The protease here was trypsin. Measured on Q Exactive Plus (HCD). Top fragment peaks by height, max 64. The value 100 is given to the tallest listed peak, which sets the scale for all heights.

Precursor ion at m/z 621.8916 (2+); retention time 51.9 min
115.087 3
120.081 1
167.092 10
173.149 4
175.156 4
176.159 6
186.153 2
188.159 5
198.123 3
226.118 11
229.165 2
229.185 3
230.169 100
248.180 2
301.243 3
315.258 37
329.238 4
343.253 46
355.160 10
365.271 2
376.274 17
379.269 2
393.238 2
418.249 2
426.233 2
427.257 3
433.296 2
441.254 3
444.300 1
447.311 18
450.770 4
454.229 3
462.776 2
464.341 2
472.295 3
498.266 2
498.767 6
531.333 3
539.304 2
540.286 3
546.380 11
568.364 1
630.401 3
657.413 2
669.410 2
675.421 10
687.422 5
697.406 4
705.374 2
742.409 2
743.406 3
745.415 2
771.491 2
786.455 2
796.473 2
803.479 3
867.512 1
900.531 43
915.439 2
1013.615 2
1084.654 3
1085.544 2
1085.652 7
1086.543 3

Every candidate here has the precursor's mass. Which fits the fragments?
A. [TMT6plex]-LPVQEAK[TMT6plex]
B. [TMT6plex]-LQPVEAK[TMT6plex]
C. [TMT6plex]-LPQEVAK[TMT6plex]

The answer is C.

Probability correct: 0.99
Fragment matches:
* 230.169 = cleaved tag
* 343.253 = b(1)+
* 900.531 = y(6)+
* 315.258 = a(1)+
* 447.311 = y(2)+
* 376.274 = y(1)+
* 546.380 = y(3)+
* 226.118 = int PQ
* 355.160 = int PQE
* 675.421 = y(4)+
* 697.406 = b(4)+
* 450.770 = y(6)++
* 454.229 = int PQEV
* 803.479 = y(5)+
* 198.123 = int PQ-CO
* 796.473 = b(5)+
* 657.413 = y(4)-H2O+
* 393.238 = y(5)-H2O++
* 786.455 = y(5)-NH3+
* 669.410 = a(4)+
* 867.512 = b(6)+
* 568.364 = b(3)+